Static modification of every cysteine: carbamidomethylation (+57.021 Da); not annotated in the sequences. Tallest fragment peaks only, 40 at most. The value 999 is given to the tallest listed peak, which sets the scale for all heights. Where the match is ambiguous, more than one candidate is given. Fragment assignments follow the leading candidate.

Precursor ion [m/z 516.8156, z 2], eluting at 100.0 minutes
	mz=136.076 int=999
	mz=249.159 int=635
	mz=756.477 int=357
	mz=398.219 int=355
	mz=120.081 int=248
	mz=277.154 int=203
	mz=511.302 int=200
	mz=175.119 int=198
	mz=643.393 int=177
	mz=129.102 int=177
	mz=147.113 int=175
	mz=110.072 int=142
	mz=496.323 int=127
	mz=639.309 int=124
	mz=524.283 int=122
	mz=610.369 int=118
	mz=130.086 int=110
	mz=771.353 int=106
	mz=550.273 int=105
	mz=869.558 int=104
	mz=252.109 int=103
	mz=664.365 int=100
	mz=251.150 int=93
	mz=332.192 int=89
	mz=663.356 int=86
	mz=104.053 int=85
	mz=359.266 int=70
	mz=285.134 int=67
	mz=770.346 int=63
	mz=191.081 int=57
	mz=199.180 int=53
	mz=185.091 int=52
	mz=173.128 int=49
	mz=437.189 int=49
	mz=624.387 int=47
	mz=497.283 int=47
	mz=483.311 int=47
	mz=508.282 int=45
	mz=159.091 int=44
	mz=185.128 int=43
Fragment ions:
mz,ion
147.113,y1
359.266,y3
496.323,y4
643.393,y5
756.477,y6
869.558,y7
277.154,b2
129.102,y1-18
130.086,y1-17
249.159,a2
251.150,int. HL
285.134,int. FH
398.219,int. LFH
497.283,int. FHLV
511.302,int. LLFH
110.072,H immonium
120.081,F immonium
136.076,Y immonium
Ranked matches: {"YLLFHLVK": "99%"}
PTMs: none | Elemental formula: C53H81N11O10 | Monoisotopic mass: 1031.6168 Da | Precursor mass error: -0.1 ppm | Share of listed intensity explained: 71% | Bonds covered: 6 of 7 | Protein's organism: Mus musculus | Neutral mass: 1031.617 Da | Residues the ladder does not order: L6-V7
Likely also present: NHQGLLLMDTTFR (3+), giving y1 175.119, b2 252.109, b4 437.189, y4 524.283, b5 550.273, y5 639.309, b6 663.356, y6 770.346

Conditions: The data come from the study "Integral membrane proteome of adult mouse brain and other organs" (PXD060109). Origin (species): Mus musculus. Recorded for this sample: genotype: wild type; material: kidney; extract: integral membrane fraction (carbonate-extracted); time: adult. Peptides were generated by digestion with trypsin.